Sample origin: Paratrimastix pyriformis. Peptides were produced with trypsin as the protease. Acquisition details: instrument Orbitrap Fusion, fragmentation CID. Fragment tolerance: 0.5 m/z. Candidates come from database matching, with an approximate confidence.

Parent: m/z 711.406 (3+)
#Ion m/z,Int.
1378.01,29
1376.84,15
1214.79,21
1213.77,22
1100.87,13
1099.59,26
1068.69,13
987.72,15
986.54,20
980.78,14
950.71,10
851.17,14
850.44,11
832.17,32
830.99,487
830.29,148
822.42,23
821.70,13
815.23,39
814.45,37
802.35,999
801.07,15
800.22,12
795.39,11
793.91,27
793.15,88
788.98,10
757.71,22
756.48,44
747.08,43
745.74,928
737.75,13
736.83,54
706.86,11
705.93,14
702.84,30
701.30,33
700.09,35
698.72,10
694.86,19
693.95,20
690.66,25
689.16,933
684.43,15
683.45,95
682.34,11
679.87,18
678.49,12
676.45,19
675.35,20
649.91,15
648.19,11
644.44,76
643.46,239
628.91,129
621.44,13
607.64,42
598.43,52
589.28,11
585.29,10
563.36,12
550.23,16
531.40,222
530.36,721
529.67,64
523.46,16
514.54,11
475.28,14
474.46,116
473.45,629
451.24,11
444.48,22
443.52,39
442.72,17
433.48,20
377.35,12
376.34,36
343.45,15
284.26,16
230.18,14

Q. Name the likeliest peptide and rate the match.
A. [TMT6plex]-EDNLIGDLNYLIGPK[TMT6plex], 0.99

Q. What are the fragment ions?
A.
376.34,y1
377.35,y1+i
473.45,y2
474.46,y2+i
530.36,y3
531.40,y3+i
598.43,b9-H2O(2+)
643.46,y4
644.44,y4+i
683.45,b4-H2O
684.43,b4-H2O+i
689.16,b10(2+)
745.74,b11(2+)
756.48,y5
793.15,b12-H2O(2+)
802.35,b12(2+)
814.45,b5
830.29,y13(2+) or b13(2+)
986.54,b7
987.72,b7+i
1099.59,b8
1213.77,b9